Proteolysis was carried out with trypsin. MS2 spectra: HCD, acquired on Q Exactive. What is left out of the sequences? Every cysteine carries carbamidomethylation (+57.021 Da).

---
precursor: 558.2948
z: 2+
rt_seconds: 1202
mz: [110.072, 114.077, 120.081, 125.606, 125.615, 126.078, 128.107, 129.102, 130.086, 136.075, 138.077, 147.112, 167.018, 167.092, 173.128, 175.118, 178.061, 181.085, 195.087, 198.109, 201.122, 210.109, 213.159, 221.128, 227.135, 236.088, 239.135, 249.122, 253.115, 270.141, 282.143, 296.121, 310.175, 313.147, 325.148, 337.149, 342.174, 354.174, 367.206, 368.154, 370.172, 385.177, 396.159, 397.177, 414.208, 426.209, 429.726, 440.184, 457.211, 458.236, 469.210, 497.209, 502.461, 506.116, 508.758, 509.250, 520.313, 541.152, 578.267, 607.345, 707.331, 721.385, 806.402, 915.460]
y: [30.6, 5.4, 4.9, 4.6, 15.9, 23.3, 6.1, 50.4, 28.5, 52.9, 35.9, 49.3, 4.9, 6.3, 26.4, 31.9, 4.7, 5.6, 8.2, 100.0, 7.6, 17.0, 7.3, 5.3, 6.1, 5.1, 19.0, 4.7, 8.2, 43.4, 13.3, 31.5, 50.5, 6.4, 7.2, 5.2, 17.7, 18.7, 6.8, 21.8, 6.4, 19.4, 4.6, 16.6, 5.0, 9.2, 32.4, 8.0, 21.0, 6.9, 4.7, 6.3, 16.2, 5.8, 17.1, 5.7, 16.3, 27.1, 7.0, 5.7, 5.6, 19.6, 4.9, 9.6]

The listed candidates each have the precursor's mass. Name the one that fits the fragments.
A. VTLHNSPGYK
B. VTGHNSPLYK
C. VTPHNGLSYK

B, sequence VTGHNSPLYK. Matching the b and y ions to the spectrum gives 7 for A, 12 for B and 7 for C.

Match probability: 0.99
Peak labels:
m/z 147.11: y1
m/z 310.18: y2
m/z 520.31: y4
m/z 607.35: y5
m/z 721.39: y6
m/z 429.73: y7++
m/z 915.46: y8
m/z 458.24: y8++
m/z 508.76: y9++
m/z 201.12: b2
m/z 509.25: b5
m/z 806.40: b8
m/z 129.10: y1-H2O
m/z 130.09: y1-NH3
m/z 578.27: b6-H2O
m/z 173.13: a2
m/z 396.16: internal GHNS
m/z 110.07: imm. H
m/z 136.08: imm. Y